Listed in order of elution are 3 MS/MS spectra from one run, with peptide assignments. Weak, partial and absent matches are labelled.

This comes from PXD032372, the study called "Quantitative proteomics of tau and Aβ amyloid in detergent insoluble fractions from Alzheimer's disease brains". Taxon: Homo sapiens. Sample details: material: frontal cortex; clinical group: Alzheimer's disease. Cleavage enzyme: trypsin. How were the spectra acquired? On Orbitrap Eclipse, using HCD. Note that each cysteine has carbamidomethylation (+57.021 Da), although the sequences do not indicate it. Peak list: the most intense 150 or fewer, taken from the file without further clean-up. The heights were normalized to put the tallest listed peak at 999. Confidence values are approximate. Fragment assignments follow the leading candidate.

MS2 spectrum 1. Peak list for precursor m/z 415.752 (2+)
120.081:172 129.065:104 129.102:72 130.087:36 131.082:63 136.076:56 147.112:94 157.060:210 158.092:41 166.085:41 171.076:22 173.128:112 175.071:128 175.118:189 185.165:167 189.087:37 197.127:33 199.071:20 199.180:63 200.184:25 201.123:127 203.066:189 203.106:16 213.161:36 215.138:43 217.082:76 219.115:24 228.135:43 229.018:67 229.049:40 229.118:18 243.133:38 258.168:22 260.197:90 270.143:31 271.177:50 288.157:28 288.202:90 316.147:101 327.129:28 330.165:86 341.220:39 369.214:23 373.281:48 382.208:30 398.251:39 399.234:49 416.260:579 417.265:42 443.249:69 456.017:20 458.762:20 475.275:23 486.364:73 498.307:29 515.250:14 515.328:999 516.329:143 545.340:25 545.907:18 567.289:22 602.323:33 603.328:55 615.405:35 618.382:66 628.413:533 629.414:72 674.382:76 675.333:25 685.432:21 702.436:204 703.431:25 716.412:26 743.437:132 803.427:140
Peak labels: y1 at 147.11; y2 at 260.20; y3 at 373.28; y4 at 486.36; y5 at 615.41; y6 at 702.44; b2 at 129.07; y1-H2O at 129.10; y1-NH3 at 130.09; b4-H2O at 327.13
Plausible peptides: {"GASEILLK": "low", "GASEIILK": "low"}
Probable second peptide in the scan: SDIVQLR (2+), giving y1 at 175.12; b2 at 203.07; y2 at 288.20; y3 at 416.26; y4 at 515.33; y5 at 628.41; y6 at 743.44

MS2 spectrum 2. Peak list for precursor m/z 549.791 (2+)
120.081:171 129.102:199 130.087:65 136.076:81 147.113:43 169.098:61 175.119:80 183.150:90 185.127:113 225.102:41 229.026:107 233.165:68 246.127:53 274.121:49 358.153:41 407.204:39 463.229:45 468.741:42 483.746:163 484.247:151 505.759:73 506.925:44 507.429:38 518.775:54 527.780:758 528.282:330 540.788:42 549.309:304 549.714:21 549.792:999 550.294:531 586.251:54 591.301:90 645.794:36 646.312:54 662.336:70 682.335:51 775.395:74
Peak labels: no assignments
Plausible peptides: no peptide assigned

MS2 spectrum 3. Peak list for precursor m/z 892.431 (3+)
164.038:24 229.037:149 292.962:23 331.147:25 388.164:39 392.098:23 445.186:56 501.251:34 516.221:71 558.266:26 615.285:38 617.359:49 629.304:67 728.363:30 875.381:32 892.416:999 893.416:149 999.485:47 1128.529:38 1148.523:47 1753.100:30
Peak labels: no assignments
Plausible peptides: none found